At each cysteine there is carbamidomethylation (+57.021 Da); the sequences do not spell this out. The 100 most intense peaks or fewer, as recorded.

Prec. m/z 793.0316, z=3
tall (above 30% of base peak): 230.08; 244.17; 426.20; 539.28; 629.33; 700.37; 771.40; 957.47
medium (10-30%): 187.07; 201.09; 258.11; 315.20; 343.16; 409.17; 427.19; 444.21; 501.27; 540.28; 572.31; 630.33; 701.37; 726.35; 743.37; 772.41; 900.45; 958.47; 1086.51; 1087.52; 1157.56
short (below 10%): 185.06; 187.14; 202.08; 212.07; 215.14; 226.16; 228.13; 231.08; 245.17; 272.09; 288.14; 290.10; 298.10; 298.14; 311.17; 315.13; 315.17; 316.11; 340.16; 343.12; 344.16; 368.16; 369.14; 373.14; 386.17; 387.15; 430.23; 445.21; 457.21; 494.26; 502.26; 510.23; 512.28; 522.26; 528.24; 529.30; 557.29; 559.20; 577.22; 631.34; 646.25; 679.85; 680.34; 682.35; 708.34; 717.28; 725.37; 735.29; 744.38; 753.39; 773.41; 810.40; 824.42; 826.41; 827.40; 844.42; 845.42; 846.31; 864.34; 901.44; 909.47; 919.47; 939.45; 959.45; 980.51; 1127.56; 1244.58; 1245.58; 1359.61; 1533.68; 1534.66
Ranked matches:
* DNLTLWTSSDSAEGEAAGAADAPK	99%
Mods: none
Chemical formula: C99H153N27O41
Precursor error: +0.5 ppm
Share of listed intensity explained: 81%
Backbone bonds with an ion: 20 of 23
Taxon: Gibberella zeae
Neutral mass: 2376.073 Da
Order taken from the database: D1-N2, P23-K24
Ion assignments: 187.07 -> internal EG | 187.14 -> internal LT-CO | 201.09 -> internal AE | 202.08 -> a2 | 212.07 -> b2-H2O | 215.14 -> internal LT | 226.16 -> y2-H2O | 228.13 -> internal NL | 230.08 -> b2 | 231.08 -> b2 13C | 244.17 -> y2 | 245.17 -> y2 13C | 258.11 -> internal AEG | 272.09 -> internal SSD-H2O | 288.14 -> internal WT | 290.10 -> internal SSD | 298.10 -> internal EGE-H2O | 315.13 -> internal GAAD | 315.17 -> y7²⁺ | 315.20 -> y3 | 316.11 -> internal EGE | 343.16 -> b3 | 344.16 -> b3 13C | 387.15 -> internal AEGE | 426.20 -> b4-H2O | 430.23 -> y4 | 444.21 -> b4 | 445.21 -> b4 13C | 501.27 -> y5 | 502.26 -> internal TLWT | 529.30 -> a5 | 539.28 -> b5-H2O | 557.29 -> b5 | 572.31 -> y6 | 629.33 -> y7 | 630.33 -> y7 13C | 631.34 -> y7 13C2 | 682.35 -> y8-H2O | 700.37 -> y8 | 701.37 -> y8 13C | 725.37 -> b6-H2O | 726.35 -> b6-NH3 | 743.37 -> b6 | 744.38 -> b6 13C | 753.39 -> y9-H2O | 771.40 -> y9 | 772.41 -> y9 13C | 773.41 -> y9 13C2 | 826.41 -> b7-H2O | 827.40 -> b7-H2O 13C | 844.42 -> b7 | 900.45 -> y10 | 939.45 -> y11-H2O | 957.47 -> y11 | 958.47 -> y11 13C | 1086.51 -> y12 | 1087.52 -> y12 13C | 1157.56 -> y13 | 1244.58 -> y14 | 1245.58 -> y14 13C | 1359.61 -> y15 | 1533.68 -> y17

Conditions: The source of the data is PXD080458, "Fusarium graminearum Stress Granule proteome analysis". The sample was taken from Fusarium graminearum. Sample conditions: extract: stress granule-enriched fraction. Enzyme used for proteolysis: trypsin. The instrument was Q Exactive.